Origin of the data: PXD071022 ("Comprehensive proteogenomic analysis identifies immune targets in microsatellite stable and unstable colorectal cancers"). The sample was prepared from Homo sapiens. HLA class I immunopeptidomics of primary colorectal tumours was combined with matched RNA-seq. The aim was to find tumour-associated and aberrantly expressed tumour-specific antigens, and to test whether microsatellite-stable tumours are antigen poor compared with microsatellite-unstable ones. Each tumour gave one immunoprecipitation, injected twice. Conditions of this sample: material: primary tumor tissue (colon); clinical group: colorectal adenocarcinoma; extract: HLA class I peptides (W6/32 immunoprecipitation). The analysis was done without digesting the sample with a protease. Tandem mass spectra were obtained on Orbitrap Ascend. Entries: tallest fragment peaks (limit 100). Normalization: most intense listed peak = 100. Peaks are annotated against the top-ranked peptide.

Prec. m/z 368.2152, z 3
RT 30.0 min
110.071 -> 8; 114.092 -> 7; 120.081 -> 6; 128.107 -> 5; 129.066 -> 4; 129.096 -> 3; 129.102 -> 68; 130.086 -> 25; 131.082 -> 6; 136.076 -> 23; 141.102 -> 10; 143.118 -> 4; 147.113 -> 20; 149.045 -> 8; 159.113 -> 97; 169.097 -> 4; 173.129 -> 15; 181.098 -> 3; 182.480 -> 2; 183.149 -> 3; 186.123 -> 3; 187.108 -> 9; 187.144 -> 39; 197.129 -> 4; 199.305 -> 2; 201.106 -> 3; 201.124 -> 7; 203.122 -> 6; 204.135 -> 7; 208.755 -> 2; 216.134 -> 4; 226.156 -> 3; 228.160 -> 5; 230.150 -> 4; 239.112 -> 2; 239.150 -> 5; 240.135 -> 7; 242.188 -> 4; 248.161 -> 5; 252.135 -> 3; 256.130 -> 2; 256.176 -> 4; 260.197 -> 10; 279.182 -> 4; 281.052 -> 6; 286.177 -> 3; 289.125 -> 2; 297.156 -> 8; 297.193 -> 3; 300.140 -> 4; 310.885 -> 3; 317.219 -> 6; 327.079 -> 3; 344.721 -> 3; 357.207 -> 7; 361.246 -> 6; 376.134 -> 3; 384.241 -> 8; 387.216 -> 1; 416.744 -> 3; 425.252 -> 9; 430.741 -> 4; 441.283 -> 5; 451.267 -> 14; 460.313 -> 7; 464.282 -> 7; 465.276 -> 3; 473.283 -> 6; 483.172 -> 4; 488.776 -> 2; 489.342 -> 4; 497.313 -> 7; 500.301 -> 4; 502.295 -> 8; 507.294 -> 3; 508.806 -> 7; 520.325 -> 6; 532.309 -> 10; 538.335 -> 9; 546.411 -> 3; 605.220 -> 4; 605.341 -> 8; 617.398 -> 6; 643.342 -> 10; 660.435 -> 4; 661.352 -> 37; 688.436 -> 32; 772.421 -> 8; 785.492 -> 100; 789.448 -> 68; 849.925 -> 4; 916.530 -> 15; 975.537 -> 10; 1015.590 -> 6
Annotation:
129.102  y1-H2O
130.086  y1-NH3
147.113  y1
159.113  a2
169.097  b2-H2O
187.108  b2
230.150  y2-H2O
248.161  y2
297.156  internal PAQ
300.140  b3-H2O
344.721  y6++
361.246  y3
384.241  y7-H2O++
425.252  internal PAQK
441.283  internal AQKI
489.342  y4
538.335  internal PAQKI
617.398  y5
688.436  y6
785.492  y7
916.530  y8
1015.590  y9
Peptide call: SVMPAQKITK, 0.99
Calculated mass: 1101.6216 Da | Precursor mass error: +2.0 ppm | Intensity explained: 46% | Backbone bonds with an ion: 9 of 9 | Protein: Serine/threonine-protein kinase Nek1 (NEK1, Q96PY6) | Neutral mass: 1101.624 Da